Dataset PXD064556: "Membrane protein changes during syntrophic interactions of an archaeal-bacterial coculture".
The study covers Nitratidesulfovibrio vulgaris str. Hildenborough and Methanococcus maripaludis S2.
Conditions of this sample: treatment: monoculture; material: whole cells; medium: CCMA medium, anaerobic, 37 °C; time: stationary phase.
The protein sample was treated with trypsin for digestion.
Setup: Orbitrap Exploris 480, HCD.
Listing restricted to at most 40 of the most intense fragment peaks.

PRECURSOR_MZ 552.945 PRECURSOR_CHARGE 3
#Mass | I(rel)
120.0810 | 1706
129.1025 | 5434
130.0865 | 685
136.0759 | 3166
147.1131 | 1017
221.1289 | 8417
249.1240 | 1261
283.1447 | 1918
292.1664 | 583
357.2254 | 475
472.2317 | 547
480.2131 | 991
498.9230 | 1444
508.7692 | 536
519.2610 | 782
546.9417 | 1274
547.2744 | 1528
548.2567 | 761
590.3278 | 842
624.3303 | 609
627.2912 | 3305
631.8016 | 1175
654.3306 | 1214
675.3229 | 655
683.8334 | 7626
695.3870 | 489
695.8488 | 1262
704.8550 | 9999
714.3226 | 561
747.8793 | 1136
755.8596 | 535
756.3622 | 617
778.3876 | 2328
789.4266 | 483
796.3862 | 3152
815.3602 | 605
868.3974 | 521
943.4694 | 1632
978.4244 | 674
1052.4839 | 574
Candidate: TFTVRPSPGPHSMDK
Conf.: 99%
Mods: none
Calculated mass: 1655.8090 Da
Bonds covered: 8 of 14
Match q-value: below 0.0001
Source protein: Small ribosomal subunit protein eS4 (rps4e, P62428)
Protein positions: 27-41
Protein's organism: Methanococcus maripaludis
Observed mass: 1655.813 Da
Stretches of unproven order: V4-R5, P6-S7, P8-G9, P10-H11, S12-D14
Annotation: 147.1131 y1, 480.2131 y4, 714.3226 y6, 868.3974 y8, 1052.4839 y10, 654.3306 y12^2, 704.8550 y13^2, 778.3876 y14^2, 519.2610 y14^3, 249.1240 b2, 789.4266 b7, 755.8596 b14^2, 129.1025 y1-18, 130.0865 y1-17, 695.8488 y13-18^2, 221.1289 a2, 546.9417 precursor-18^3, 547.2744 precursor-17^3, 357.2254 internal-TVR, 120.0810 immonium F, 756.3622 b14^2+i